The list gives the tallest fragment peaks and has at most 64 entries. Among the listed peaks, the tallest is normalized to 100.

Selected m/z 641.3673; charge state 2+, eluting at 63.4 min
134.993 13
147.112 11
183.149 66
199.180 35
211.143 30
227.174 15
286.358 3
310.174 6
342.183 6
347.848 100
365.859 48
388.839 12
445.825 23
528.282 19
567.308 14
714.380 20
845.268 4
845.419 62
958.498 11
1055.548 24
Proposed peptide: ILPIMFGSLYK (99%)
Modifications: none; Error: -0.2 ppm; Bond coverage: 7 of 10; Source protein: Serine/threonine protein phosphatase 2A regulatory subunit (ppp2r5a.S, A9YWT2); Residues: 380-390; Taxon: Xenopus laevis; Neutral mass: 1280.720 Da; Stretches of unproven order: G7-L9
Peak labels: [(147.11, "y(1)"), (310.17, "y(2)"), (567.31, "y(5)"), (714.38, "y(6)"), (845.42, "y(7)"), (958.50, "y(8)"), (1055.55, "y(9)"), (528.28, "y(9)++"), (227.17, "b(2)"), (199.18, "a(2)"), (183.15, "int LP-CO"), (211.14, "int LP"), (342.18, "int PIM")]

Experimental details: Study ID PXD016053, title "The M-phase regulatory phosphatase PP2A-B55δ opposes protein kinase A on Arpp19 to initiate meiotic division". The sample was obtained from Xenopus laevis. Proteolysis: trypsin. Measured on Q Exactive Plus.